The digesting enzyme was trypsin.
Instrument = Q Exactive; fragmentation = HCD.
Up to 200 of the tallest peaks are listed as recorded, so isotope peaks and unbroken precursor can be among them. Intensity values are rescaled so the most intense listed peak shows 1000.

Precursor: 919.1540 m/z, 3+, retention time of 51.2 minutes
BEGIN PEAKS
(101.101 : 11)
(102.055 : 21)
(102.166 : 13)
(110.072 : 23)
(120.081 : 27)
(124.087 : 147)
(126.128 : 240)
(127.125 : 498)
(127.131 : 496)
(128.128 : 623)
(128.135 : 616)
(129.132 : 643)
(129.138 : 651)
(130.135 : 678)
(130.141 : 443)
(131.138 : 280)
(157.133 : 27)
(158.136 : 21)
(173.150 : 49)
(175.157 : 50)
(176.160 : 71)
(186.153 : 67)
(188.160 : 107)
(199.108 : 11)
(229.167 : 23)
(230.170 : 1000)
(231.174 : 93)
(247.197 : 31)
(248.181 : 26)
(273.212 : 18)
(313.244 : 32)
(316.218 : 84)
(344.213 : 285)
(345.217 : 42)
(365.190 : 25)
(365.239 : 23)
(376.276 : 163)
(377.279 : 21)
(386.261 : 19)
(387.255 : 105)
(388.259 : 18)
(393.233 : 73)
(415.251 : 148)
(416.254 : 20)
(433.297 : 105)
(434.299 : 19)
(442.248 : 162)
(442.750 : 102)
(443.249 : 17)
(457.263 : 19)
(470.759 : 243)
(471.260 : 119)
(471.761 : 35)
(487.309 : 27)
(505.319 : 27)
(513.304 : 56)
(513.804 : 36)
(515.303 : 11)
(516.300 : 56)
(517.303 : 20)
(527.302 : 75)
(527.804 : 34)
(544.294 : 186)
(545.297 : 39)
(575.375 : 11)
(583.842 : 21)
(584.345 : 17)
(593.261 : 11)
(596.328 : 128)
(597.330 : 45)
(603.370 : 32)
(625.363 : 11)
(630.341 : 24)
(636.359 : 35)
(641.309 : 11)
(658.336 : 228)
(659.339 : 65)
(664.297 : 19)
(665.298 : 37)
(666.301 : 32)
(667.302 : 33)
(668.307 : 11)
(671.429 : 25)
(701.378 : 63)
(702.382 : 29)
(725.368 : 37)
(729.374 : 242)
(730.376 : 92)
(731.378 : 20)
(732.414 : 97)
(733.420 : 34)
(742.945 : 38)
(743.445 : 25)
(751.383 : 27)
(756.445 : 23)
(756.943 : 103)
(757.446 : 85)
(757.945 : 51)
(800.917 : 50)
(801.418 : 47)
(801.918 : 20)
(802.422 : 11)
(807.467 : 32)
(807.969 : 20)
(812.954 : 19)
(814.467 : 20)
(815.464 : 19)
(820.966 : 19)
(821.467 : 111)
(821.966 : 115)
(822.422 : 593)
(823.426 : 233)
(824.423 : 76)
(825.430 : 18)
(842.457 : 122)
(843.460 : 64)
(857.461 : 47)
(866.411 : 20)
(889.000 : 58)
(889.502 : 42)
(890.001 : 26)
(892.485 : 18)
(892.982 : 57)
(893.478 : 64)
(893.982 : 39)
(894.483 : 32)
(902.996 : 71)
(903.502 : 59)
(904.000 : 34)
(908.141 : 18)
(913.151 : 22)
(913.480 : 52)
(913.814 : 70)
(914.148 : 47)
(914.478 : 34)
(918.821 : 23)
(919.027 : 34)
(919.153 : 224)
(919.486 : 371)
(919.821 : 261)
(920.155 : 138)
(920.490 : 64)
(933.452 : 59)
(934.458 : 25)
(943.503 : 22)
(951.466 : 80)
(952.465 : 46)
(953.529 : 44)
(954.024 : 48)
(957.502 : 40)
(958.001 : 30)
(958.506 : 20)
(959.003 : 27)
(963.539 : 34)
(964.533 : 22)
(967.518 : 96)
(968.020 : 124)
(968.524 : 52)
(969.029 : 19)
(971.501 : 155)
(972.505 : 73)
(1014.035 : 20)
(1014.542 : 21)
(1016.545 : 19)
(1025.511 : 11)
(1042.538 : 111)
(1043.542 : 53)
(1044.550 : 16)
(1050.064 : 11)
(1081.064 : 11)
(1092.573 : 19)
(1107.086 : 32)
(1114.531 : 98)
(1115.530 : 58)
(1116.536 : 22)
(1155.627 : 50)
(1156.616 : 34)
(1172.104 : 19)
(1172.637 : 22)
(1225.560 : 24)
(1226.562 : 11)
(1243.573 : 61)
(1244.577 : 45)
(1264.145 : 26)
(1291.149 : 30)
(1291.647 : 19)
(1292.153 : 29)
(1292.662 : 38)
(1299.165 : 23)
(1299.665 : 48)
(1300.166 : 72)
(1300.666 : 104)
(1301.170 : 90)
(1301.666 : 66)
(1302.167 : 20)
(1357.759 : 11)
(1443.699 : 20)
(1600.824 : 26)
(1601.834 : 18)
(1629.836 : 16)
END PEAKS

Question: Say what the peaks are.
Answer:
- 376.276: y1+ +K(tmt)
- 433.297: y2+ +G
- 596.328: y3+ +M(diox)
- 725.368: y4+ +E
- 822.422: y5+ +P
- 951.466: y6+ +E
- 1114.531: y7+ +Y
- 1243.573: y8+ +E
- 1600.824: y9+ +K(tmt)
- 800.917: y9++
- 857.461: y10++ +L
- 892.982: y11++ +A
- 957.502: y12++ +E
- 1014.035: y13++ +I
- 344.213: b1+ +(tmt)-N
- 415.251: b2+ +A
- 544.294: b3+ +E
- 658.336: b4+ +N
- 729.374: b5+ +A
- 842.457: b6+ +I
- 971.501: b7+ +E
- 1042.538: b8+ +A
- 1155.627: b9+ +L
- 756.943: b10++ +K(tmt)
- 821.467: b11++ +E
- 902.996: b12++ +Y
- 967.518: b13++ +E
- 933.452: y6-H2O+
- 1225.560: y8-H2O+
- 641.309: b4-NH3+
- 1025.511: b8-NH3+
- 812.954: b11-NH3++
- 316.218: a1+
- 387.255: a2+
- 516.300: a3+
- 630.341: a4+
- 701.378: a5+
- 814.467: a6+
- 943.503: a7+
- 1014.542: a8+
- 913.151: parent-H2O+++
- 913.480: parent-NH3+++
- 919.153: parent+++
- 487.309: int(K(tmt)E)
- 671.429: int(EALK(tmt))
- 102.055: Imm-E
- 230.170: cleaved tag
- 126.128: reporter
- 127.125: reporter
- 127.131: reporter
- 128.128: reporter
- 128.135: reporter
- 129.132: reporter
- 129.138: reporter
- 130.135: reporter
- 130.141: reporter
- 131.138: reporter
- 231.174: cleaved tag 13C
- 345.217: b1+ 13C
- 377.279: y1+ 13C
- 388.259: a2+ 13C
- 416.254: b2+ 13C
- 434.299: y2+ 13C
- 517.303: a3+ 13C
- 545.297: b3+ 13C
- 597.330: y3+ 13C
- 659.339: b4+ 13C
- 702.382: a5+ 13C
- 730.376: b5+ 13C
- 731.378: b5+ 13C2
- 757.446: b10++ 13C
- 757.945: b10++ 13C2
- 801.418: y9++ 13C
- 801.918: y9++ 13C2
- 802.422: y9++ 13C3
- 815.464: a6+ 13C
- 821.966: b11++ 13C
- 823.426: y5+ 13C
- 824.423: y5+ 13C2
- 825.430: y5+ 13C3
- 843.460: b6+ 13C
- 893.478: y11++ 13C
- 893.982: y11++ 13C2
- 894.483: y11++ 13C3
- 903.502: b12++ 13C
- 904.000: b12++ 13C2
- 913.814: parent-NH3+++ 13C
- 914.148: parent-NH3+++ 13C2
- 914.478: parent-NH3+++ 13C3
- 919.486: parent+++ 13C
- 919.821: parent+++ 13C2
- 920.155: parent+++ 13C3
- 934.458: y6-H2O+ 13C
- 952.465: y6+ 13C
- 958.001: y12++ 13C
- 958.506: y12++ 13C2
- 959.003: y12++ 13C3
- 968.020: b13++ 13C
- 968.524: b13++ 13C2
- 969.029: b13++ 13C3
- 972.505: b7+ 13C
- 1043.542: b8+ 13C
- 1044.550: b8+ 13C2
- 1115.530: y7+ 13C
- 1116.536: y7+ 13C2
- 1226.562: y8-H2O+ 13C
- 1244.577: y8+ 13C
- 1601.834: y9+ 13C

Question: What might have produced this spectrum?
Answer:
  (tmt)-NAENAIEALK(tmt)EYEPEM(diox)GK(tmt) [90%]

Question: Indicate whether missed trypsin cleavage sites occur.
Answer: 1 found, after K10.

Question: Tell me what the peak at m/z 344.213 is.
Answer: The signal at m/z 344.213 is annotated b1+: the first residue (N), charge 1+.

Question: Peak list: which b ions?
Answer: b1, b2, b3, b4, b5, b6, b7, b8, b9, b10, b11, b12 and b13.